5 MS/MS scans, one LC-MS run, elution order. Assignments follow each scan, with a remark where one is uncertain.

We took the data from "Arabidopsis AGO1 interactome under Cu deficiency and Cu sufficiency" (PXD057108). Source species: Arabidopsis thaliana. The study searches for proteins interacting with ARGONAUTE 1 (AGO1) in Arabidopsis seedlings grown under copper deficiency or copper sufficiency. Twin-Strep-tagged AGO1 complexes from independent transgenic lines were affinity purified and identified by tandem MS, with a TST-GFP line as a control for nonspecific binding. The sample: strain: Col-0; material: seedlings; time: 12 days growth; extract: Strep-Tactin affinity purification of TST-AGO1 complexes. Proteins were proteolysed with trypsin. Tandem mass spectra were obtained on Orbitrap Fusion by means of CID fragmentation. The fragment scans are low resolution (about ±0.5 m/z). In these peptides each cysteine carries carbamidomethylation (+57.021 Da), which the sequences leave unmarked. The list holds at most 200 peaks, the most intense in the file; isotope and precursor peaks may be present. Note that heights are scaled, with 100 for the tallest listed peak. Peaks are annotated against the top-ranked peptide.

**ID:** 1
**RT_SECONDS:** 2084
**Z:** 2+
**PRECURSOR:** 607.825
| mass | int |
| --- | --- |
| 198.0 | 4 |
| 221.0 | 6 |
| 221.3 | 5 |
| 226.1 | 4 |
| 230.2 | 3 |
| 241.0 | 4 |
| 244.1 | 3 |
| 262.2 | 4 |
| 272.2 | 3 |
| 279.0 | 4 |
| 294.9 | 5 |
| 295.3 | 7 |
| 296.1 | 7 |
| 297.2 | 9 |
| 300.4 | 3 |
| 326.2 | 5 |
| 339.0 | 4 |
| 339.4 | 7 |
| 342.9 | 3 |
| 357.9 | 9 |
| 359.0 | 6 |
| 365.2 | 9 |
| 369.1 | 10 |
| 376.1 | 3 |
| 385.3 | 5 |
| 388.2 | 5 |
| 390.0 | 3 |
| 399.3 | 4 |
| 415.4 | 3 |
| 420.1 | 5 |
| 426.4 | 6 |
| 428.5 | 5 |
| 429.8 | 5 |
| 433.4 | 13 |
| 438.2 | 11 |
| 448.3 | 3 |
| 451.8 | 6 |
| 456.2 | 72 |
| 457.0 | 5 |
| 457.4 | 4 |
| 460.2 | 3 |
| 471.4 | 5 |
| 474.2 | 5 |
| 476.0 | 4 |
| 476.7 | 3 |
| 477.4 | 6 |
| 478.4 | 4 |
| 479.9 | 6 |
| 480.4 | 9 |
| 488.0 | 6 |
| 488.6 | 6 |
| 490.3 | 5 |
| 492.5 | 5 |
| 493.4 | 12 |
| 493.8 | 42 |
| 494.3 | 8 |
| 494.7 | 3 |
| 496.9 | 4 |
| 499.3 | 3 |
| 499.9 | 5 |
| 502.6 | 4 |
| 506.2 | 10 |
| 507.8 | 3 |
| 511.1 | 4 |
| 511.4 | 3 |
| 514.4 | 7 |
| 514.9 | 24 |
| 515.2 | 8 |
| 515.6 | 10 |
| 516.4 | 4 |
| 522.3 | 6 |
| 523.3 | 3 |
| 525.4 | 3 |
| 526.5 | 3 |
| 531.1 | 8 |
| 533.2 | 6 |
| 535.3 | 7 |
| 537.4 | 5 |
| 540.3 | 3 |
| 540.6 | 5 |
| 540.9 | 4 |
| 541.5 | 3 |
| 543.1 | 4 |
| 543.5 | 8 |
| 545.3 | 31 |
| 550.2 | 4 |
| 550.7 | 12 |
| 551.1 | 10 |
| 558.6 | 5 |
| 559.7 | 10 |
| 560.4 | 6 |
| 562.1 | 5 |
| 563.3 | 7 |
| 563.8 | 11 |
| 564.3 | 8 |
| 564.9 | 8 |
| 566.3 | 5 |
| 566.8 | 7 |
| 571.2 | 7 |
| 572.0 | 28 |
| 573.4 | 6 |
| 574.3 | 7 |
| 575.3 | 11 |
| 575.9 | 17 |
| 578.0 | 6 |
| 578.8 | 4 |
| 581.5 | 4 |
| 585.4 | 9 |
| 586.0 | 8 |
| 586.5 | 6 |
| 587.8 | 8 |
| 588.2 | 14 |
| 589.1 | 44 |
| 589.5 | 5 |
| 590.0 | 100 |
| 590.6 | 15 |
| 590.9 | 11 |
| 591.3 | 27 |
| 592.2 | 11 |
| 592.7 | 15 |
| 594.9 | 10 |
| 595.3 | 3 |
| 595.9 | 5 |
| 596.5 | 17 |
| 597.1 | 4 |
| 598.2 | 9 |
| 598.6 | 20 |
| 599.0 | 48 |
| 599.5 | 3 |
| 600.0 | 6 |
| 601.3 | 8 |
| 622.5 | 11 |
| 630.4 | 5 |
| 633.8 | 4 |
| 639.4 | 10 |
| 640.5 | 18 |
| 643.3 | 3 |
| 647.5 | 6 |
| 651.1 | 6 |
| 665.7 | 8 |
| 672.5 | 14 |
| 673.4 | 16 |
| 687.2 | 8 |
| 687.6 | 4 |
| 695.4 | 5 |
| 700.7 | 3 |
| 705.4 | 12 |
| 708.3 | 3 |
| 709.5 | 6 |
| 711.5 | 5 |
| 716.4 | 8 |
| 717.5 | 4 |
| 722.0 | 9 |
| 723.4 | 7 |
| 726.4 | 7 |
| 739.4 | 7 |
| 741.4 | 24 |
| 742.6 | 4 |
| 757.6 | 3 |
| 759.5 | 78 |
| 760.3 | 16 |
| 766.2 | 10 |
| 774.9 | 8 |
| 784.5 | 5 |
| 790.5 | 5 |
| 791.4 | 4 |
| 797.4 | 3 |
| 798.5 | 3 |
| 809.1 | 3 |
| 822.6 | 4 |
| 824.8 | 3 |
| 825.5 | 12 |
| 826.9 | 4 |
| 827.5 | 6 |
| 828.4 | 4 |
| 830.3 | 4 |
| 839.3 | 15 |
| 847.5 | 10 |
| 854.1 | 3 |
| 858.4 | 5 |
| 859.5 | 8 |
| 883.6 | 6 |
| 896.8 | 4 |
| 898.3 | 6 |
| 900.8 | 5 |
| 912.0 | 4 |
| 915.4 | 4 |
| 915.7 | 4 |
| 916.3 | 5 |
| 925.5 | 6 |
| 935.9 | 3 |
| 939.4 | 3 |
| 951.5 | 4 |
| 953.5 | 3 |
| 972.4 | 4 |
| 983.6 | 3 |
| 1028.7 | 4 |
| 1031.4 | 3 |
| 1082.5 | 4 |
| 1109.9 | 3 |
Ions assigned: 438.2 b5-H2O or y4-H2O | 456.2 y4 or b5 | 514.9 y10 2+ | 585.4 y5 | 599.0 precursor-H2O 2+ | 630.4 b7 | 672.5 y6 | 741.4 b8-H2O or y7-H2O | 759.5 y7 | 760.3 y7 isotope
Suggested sequence: SVLGVSSEPSPR
How sure: 90%
Explained intensity: 18%

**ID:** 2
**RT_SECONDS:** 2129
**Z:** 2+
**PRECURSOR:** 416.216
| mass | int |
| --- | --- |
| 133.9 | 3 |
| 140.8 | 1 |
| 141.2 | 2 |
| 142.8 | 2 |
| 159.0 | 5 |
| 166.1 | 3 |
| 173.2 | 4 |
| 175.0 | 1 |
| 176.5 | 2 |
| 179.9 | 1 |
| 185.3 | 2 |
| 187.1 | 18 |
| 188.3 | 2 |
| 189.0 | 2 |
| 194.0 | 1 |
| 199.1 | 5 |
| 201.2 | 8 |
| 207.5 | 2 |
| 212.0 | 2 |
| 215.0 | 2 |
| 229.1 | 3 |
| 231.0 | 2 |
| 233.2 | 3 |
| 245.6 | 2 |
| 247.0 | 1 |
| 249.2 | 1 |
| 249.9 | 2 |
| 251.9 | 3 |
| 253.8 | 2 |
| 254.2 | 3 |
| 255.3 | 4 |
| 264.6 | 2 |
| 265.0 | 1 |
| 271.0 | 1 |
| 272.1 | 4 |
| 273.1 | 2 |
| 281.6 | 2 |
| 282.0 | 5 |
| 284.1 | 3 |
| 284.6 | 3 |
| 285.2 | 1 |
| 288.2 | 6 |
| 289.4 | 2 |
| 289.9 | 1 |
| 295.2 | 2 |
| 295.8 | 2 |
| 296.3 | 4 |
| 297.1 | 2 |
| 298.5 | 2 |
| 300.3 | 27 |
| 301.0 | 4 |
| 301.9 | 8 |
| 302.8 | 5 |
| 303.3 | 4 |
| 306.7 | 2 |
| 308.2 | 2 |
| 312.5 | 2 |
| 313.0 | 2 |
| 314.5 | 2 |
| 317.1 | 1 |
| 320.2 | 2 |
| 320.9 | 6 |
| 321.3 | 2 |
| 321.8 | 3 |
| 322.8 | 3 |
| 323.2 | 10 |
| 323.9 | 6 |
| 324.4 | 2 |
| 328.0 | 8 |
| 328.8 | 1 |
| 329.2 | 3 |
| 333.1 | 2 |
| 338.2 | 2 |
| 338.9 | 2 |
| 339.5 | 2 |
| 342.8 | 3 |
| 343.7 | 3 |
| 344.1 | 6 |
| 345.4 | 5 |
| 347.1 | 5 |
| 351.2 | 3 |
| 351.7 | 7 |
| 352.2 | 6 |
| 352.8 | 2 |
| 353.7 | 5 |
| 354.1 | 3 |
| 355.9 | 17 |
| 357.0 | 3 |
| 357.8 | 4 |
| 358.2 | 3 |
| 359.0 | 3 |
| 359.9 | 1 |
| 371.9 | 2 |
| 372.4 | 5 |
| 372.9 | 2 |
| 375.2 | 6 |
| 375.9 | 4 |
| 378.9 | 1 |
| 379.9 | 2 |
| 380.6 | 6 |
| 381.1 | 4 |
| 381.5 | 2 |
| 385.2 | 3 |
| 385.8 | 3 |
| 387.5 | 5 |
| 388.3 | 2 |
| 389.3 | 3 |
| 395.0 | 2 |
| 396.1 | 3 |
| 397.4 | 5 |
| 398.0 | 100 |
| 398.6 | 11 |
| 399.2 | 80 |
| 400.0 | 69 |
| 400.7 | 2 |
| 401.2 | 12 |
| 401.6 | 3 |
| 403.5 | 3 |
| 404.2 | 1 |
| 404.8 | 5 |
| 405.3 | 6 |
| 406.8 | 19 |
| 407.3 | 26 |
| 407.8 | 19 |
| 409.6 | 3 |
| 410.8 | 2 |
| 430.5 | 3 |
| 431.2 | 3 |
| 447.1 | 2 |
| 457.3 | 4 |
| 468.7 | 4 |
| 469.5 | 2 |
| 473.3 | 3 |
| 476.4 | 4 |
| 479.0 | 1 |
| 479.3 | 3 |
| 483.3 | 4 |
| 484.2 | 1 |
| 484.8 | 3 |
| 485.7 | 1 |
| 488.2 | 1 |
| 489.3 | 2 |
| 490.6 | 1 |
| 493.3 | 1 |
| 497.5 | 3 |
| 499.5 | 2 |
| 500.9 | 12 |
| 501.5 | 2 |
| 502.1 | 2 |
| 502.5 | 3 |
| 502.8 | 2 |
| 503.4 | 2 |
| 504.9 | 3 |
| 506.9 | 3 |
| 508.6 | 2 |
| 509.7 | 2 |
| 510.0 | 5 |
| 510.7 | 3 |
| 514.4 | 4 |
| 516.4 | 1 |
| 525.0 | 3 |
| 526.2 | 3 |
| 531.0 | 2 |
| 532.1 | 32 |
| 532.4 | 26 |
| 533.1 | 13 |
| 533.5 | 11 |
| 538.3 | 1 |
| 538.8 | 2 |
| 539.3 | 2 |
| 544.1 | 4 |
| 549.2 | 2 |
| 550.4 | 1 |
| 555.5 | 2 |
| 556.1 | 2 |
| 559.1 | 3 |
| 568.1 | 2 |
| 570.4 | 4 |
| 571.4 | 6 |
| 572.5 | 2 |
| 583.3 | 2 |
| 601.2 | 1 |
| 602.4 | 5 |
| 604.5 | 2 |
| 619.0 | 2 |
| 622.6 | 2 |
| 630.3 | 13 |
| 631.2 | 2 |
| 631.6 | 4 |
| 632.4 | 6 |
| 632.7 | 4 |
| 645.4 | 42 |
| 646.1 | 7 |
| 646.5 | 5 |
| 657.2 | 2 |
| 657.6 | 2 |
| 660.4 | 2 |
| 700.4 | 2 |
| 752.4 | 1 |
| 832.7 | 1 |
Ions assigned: -
Suggested sequence: none found

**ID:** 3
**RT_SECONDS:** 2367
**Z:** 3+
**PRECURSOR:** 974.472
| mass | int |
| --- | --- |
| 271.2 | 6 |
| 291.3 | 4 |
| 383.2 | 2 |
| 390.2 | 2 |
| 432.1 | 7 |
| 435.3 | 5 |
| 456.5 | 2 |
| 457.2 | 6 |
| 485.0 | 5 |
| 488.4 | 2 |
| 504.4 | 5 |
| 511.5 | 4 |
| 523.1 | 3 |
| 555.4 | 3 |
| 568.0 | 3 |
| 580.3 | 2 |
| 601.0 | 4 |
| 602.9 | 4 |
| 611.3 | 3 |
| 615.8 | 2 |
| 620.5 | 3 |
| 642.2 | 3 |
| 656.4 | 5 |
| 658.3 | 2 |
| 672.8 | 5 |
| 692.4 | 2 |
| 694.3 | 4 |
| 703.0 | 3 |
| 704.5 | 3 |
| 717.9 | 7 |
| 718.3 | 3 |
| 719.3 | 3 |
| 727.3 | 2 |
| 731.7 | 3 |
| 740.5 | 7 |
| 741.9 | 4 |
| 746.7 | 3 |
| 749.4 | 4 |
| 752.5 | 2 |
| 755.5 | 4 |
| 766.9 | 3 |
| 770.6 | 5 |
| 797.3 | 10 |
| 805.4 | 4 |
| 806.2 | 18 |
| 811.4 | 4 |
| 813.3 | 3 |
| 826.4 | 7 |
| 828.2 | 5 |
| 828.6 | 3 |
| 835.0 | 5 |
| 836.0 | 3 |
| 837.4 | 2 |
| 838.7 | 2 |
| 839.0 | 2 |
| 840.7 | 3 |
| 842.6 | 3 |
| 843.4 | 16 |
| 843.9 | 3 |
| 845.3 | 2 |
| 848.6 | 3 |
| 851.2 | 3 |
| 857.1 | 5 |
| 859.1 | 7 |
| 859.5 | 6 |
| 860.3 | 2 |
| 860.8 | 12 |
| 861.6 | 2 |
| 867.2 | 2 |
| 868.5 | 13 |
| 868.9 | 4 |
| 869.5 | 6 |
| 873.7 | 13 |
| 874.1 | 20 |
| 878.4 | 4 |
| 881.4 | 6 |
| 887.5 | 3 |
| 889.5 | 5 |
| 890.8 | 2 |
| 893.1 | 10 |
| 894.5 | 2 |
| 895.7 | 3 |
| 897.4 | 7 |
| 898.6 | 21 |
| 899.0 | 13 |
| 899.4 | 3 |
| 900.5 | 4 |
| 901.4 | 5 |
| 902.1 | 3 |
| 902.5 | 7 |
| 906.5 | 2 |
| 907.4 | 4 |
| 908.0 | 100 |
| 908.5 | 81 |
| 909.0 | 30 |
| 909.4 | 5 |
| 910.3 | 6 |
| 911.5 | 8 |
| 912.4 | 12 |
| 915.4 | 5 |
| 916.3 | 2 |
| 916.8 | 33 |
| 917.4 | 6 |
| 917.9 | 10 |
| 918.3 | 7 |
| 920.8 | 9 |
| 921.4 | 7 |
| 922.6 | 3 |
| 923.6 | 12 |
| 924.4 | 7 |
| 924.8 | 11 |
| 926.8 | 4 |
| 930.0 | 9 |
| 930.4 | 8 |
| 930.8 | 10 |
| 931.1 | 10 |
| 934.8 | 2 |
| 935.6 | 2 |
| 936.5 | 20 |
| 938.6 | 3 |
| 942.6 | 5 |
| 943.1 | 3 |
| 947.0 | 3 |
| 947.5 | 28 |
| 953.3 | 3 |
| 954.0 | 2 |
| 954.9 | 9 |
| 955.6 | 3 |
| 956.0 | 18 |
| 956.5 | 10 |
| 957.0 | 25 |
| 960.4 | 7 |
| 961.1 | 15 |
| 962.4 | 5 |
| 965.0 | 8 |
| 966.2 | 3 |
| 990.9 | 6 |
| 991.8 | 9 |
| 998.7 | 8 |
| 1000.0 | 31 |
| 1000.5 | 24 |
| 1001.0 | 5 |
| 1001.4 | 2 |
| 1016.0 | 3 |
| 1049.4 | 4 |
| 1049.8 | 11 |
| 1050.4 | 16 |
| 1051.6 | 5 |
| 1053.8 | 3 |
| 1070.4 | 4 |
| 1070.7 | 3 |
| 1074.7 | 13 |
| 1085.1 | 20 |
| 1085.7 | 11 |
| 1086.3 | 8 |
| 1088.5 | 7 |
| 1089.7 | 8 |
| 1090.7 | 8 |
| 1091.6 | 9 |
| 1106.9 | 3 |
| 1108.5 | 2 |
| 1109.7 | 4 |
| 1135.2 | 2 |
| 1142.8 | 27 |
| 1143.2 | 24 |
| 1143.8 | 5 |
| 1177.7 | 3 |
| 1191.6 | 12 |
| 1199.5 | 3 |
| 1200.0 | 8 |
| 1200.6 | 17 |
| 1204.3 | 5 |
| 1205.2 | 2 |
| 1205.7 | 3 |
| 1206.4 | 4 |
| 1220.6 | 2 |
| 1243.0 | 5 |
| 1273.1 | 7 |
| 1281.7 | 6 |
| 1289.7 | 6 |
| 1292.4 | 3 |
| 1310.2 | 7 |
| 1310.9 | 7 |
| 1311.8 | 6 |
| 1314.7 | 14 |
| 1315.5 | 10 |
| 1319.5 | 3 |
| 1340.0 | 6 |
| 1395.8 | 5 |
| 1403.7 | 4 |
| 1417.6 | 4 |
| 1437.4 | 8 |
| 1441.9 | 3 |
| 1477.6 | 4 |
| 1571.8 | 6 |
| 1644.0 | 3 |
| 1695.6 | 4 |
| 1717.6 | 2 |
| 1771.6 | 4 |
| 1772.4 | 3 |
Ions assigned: -
Suggested sequence: unassigned

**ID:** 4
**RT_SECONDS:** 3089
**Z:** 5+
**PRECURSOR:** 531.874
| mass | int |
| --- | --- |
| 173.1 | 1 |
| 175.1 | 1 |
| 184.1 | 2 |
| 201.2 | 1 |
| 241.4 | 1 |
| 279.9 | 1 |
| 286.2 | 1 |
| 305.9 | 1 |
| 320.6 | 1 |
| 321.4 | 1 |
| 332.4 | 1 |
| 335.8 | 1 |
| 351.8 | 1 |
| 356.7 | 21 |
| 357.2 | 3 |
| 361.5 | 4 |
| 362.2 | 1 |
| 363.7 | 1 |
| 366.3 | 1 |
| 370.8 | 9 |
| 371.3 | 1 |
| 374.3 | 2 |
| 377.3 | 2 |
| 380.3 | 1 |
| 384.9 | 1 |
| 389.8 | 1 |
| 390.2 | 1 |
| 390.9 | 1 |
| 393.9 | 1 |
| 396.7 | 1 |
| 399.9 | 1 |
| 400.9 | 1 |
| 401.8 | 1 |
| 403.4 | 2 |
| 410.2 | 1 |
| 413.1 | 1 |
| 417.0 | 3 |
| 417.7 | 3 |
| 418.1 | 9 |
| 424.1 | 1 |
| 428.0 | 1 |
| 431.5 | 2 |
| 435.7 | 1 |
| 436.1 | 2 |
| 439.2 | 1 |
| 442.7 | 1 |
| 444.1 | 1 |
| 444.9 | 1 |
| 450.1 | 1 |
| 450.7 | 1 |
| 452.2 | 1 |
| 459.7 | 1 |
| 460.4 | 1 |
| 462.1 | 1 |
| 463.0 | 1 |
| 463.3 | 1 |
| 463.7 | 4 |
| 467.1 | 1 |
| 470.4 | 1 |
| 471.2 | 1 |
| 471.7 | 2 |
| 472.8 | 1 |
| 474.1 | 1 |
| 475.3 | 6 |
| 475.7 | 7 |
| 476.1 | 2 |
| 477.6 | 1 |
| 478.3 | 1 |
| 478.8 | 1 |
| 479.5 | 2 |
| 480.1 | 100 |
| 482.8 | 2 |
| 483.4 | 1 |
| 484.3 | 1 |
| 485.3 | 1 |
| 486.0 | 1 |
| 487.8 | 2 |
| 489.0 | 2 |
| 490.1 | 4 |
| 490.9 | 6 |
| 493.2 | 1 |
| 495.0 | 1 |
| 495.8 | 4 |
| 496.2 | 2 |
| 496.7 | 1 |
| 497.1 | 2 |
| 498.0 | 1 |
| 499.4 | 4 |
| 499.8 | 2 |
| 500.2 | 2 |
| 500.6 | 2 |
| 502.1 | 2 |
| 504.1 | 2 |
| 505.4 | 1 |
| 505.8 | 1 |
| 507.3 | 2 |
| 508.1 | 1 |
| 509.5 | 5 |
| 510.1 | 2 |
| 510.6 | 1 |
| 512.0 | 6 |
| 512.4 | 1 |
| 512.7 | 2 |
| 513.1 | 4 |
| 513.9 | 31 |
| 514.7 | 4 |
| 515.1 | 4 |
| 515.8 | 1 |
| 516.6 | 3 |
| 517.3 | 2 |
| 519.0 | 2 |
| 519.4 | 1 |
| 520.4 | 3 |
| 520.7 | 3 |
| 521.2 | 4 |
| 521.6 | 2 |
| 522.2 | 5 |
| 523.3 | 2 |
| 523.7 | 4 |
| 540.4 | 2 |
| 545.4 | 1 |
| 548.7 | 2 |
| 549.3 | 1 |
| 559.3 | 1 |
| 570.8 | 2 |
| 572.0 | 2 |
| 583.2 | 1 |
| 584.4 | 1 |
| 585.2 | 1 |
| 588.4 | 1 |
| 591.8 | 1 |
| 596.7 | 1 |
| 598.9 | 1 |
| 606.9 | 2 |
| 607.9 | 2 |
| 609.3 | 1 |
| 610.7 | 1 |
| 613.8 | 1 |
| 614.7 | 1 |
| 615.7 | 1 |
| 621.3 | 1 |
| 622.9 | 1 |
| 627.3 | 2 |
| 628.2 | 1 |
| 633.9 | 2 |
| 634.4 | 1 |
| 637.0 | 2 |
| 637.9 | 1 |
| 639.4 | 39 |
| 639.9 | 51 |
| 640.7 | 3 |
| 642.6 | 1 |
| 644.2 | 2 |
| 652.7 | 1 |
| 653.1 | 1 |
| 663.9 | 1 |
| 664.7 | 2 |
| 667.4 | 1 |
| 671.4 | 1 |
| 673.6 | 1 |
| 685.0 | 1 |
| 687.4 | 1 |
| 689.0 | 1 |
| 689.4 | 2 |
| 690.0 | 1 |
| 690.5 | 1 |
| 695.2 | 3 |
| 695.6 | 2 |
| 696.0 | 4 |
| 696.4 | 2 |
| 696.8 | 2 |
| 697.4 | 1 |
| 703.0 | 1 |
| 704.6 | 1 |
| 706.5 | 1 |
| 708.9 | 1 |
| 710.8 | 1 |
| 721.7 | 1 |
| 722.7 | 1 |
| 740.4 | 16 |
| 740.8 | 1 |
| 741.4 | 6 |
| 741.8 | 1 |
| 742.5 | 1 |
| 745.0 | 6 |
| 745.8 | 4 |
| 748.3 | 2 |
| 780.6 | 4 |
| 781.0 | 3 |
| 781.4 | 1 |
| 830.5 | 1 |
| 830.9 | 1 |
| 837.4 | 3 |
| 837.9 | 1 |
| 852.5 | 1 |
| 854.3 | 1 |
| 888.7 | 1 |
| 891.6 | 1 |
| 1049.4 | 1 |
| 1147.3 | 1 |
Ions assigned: -
Suggested sequence: unknown

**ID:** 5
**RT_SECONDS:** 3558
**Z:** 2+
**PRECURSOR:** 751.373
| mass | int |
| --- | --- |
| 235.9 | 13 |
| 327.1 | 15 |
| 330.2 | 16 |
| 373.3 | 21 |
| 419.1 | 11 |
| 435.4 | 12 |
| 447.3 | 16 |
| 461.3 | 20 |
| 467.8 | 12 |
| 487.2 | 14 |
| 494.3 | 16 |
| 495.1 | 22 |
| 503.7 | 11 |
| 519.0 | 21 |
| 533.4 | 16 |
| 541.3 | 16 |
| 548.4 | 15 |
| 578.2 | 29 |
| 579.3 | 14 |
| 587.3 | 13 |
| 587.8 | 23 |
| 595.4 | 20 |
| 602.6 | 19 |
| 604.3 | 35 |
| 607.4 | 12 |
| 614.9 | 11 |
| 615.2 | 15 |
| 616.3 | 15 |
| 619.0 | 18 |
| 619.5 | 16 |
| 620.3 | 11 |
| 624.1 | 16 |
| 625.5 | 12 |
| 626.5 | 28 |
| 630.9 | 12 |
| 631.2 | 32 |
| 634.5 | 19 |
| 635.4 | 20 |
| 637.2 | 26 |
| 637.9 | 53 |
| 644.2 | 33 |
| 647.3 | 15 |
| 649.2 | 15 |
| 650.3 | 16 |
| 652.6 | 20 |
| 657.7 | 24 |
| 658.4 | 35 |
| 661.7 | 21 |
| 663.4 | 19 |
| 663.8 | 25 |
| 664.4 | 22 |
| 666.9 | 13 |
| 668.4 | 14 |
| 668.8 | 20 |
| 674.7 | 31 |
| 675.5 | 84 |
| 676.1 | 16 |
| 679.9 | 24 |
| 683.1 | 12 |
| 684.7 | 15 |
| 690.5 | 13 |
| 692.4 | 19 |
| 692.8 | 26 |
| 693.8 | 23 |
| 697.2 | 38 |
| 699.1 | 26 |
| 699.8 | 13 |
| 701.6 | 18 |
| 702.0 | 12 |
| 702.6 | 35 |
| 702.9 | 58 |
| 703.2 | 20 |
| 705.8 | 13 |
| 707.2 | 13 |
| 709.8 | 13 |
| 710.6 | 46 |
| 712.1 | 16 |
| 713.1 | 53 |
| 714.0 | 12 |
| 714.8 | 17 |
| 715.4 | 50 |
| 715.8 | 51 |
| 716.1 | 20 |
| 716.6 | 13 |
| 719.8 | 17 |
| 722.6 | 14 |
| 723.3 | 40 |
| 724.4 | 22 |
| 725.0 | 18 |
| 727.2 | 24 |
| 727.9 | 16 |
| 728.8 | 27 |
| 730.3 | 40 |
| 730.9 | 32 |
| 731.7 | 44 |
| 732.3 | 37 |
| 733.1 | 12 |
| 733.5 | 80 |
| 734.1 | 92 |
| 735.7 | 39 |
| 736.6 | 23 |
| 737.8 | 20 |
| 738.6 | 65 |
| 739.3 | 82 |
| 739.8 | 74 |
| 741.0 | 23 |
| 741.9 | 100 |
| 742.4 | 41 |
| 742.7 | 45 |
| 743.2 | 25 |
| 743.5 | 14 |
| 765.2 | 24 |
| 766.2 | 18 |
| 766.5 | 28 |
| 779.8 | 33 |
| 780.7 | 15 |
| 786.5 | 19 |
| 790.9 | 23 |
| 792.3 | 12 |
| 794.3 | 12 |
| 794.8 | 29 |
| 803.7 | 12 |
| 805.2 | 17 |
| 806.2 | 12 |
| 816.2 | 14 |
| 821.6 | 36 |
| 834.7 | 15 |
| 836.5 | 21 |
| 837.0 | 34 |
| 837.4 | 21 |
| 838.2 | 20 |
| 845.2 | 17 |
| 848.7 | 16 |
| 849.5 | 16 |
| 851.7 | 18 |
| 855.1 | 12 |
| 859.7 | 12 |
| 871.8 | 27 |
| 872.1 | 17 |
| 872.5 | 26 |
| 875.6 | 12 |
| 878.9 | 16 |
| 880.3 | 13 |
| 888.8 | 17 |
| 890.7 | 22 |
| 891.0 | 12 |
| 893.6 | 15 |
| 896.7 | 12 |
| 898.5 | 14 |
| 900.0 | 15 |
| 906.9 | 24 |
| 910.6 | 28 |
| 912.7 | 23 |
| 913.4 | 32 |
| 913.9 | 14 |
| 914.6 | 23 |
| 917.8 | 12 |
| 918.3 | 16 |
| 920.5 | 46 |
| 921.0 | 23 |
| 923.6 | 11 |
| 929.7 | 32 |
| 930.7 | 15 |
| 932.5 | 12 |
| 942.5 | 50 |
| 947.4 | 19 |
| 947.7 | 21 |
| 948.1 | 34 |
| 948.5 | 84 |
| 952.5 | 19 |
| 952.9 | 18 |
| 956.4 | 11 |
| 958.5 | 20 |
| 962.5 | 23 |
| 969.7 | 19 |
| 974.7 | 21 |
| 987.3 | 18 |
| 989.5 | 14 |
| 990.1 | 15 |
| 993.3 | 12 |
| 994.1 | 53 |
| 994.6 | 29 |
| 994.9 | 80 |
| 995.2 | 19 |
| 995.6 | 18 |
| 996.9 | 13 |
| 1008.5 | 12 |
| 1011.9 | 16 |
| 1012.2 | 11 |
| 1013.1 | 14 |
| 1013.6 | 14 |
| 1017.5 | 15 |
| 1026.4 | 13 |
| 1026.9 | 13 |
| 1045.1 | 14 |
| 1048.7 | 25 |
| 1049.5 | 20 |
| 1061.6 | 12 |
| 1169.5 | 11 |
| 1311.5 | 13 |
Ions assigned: -
Suggested sequence: no peptide assigned